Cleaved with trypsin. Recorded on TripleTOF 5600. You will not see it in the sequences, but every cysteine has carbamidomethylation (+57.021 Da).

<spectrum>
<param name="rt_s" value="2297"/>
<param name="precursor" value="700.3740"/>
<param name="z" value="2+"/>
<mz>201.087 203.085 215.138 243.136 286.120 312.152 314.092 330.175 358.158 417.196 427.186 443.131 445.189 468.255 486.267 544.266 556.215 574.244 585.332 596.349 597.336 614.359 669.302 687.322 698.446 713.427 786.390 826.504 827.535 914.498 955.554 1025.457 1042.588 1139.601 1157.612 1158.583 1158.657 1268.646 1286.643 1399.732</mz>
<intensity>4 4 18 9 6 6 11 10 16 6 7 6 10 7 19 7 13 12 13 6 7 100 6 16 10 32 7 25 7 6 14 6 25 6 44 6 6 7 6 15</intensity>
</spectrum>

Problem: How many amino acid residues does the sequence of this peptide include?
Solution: Residue count: 12.

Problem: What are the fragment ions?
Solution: {"a2": 215.138, "b2": 243.136, "int PVD": 312.152, "b3": 358.158, "a4": 417.196, "b4-H2O": 427.186, "b4": 445.189, "int PVDR": 468.255, "b5-H2O": 556.215, "b5": 574.244, "y5-H2O": 596.349, "y5-NH3": 597.336, "y5": 614.359, "b6-H2O": 669.302, "b6": 687.322, "y6": 713.427, "b7": 786.390, "y7": 826.504, "y8": 955.554, "y9": 1042.588, "y10-H2O": 1139.601, "y10": 1157.612, "y11-H2O": 1268.646, "y11": 1286.643, "precursor": 1399.732}

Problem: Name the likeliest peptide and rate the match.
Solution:
* LEDSELVPVDRK - 99%

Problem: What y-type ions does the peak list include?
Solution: y5, y6, y7, y8, y9, y10 and y11.

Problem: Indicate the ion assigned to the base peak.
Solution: m/z: 614.359 | Ion: y5 | Description: the last 5 residues (PVDRK), charge 1+

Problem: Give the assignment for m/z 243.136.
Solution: The ion observed at m/z 243.136 is b2. It represents the first 2 residues (LE), charge 1+.

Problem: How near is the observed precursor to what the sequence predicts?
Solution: The error is -1.4 ppm, given a calculated m/z of 700.3750.